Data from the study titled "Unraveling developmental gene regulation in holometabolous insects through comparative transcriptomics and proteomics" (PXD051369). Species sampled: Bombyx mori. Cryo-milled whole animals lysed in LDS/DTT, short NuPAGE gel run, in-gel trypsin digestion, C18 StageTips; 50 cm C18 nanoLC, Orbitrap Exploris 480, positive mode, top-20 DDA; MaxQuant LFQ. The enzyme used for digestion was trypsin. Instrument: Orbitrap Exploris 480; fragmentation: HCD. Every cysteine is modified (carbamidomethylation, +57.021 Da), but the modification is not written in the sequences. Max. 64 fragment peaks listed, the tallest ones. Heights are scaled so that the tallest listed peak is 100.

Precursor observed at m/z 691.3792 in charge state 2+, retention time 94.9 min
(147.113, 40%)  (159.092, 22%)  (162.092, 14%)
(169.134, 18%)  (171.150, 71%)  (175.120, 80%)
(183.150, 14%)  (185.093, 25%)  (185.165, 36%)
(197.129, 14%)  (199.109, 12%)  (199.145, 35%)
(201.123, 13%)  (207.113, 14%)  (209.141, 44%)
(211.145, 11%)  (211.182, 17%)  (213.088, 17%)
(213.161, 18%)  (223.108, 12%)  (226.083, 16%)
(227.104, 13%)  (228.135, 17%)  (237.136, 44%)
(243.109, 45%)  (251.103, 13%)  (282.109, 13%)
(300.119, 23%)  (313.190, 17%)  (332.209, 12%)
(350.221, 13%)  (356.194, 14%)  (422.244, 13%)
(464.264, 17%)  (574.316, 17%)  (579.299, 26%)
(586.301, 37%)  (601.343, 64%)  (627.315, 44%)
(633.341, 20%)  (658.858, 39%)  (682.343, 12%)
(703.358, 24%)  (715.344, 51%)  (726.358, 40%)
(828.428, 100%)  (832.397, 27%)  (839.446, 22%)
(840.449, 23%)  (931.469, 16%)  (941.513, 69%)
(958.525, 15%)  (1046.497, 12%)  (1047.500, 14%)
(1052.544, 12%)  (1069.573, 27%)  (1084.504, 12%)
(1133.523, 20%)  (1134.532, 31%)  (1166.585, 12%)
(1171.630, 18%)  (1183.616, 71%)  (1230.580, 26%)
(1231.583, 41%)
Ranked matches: {"VVNQLLEFTYR": "99%"}
Monoisotopic mass: 1380.7402 Da
Mass error: +2.7 ppm
Explained intensity: 34%
Cleavages seen: 7 of 10
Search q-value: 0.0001
Precursor neutral mass: 1380.744 Da
Matched peaks:
175.120  y1
586.301  y4
715.344  y5
828.428  y6
941.513  y7
1069.573  y8
1183.616  y9
199.145  b2
313.190  b3
1052.544  y8-NH3
1166.585  y9-NH3
171.150  a2
356.194  int. NQL